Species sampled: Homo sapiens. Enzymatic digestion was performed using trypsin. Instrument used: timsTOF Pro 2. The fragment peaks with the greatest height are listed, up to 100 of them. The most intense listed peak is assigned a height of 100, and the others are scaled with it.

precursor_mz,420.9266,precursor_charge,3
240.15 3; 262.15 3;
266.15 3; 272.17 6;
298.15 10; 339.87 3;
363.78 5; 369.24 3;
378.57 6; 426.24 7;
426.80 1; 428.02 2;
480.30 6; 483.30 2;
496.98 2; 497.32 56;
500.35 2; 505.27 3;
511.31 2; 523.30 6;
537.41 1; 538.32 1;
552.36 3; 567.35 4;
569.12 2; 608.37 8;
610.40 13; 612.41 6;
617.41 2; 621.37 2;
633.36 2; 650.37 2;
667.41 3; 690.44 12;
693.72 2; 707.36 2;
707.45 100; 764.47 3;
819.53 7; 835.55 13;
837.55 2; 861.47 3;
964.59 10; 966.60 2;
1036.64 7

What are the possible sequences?
KPAEKPLPKPR, almost certain, 99%

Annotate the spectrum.
707.45 -> y(6); 497.32 -> y(4); 610.40 -> y(5); 835.55 -> y(7); 690.44 -> y(6)-NH3; 964.59 -> y(8); 480.30 -> y(4)-NH3; 272.17 -> y(2); 764.47 -> b(7); 633.36 -> b(6)-H2O